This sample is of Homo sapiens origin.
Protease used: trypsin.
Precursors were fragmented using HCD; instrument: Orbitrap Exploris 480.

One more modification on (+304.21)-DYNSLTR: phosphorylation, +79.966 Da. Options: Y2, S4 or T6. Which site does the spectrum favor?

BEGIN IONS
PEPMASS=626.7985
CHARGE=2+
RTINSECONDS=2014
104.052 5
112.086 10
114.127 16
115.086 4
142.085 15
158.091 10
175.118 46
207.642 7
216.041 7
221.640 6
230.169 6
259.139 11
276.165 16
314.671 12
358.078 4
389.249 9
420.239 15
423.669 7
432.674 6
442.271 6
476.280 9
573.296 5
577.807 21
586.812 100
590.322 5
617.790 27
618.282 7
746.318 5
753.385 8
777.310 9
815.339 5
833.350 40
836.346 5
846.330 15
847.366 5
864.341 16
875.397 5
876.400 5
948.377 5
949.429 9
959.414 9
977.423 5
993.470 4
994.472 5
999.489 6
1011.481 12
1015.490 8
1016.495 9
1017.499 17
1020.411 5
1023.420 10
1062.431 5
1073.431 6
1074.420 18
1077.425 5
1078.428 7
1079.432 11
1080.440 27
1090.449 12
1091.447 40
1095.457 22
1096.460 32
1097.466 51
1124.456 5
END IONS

Assigned site Y2: (+304.21)-DY(+79.97)NSLTR. Localization to Y2 is in line with y4 at 476.280, y5 at 590.322 and b3 at 777.310; localization to S4 is not. Fits Y2, not T6: y2 at 276.165, b3 at 777.310 and b4 at 864.341.

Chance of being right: 0.99
Labelled peaks: R-NH3 immonium at 112.086 | y1-NH3 at 158.091 | y1 at 175.118 | Y(ph) immonium at 216.041 | y2-NH3 at 259.139 | y2 at 276.165 | y3 at 389.249 | b1 at 420.239 | y4 at 476.280 | y5-NH3 at 573.296 | precursor-H3PO4++ at 577.807 | y5 at 590.322 | precursor-H2O++ at 617.790 | precursor-NH3++ at 618.282 | b3 at 777.310 | y6-H2O at 815.339 | y6 at 833.350 | a4 at 836.346 | b4-H2O at 846.330 | b4 at 864.341 | a5 at 949.429 | b5-H2O at 959.414 | b5 at 977.423